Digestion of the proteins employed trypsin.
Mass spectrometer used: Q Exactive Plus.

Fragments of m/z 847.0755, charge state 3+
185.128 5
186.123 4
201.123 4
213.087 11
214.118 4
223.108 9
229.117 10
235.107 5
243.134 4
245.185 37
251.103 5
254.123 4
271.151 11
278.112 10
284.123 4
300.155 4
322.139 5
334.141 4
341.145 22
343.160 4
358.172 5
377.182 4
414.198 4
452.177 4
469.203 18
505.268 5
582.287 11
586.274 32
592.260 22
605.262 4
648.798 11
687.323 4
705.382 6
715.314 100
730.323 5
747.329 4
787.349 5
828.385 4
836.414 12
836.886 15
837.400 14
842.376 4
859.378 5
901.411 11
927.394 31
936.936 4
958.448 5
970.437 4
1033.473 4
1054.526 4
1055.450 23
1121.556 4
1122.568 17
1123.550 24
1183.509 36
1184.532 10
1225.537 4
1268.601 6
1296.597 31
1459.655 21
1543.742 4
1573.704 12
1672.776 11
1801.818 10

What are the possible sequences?
NRWEEPDQQLYNVEATSYALL
Posterior probability: 0.99
Close rivals: nothing close

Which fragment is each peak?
{"y2 +LL": 245.185, "b2 +NR": 271.151, "b3^2 +W": 229.117, "b4 +E": 586.274, "b5 +E": 715.314, "b7 +PD": 927.394, "b8 +Q": 1055.450, "b9 +Q": 1183.509, "b9^2": 592.260, "b10 +L": 1296.597, "b10^2": 648.798, "b11 +Y": 1459.655, "b11^2": 730.323, "b12 +N": 1573.704, "b12^2": 787.349, "b13 +V": 1672.776, "b13^2": 836.886, "b14 +E": 1801.818, "b14^2": 901.411, "b15^2 +A": 936.936, "b2-NH3": 254.123, "b13-NH3^2": 828.385, "a5": 687.323, "a10": 1268.601, "internal-AL": 185.128, "internal-NV-CO": 186.123, "internal-PD": 213.087, "internal-NV": 214.118, "internal-SY-CO": 223.108, "internal-YA": 235.107, "internal-SY": 251.103, "internal-YN": 278.112, "internal-VEA": 300.155, "internal-SYA": 322.139, "internal-PDQ": 341.145, "internal-NVE": 343.160, "internal-YNV": 377.182, "internal-NVEA": 414.198, "internal-PDQQ": 469.203, "internal-PDQQL": 582.287}

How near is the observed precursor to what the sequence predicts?
Theory gives m/z 847.0748; the error is then +0.8 ppm.

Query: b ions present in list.
b2, b3, b4, b5, b7, b8, b9, b10, b11, b12, b13, b14 and b15.

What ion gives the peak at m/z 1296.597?
m/z 1296.597: b10, the first 10 residues (NRWEEPDQQL), charge 1+.

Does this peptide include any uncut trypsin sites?
It contains 1, located after R2.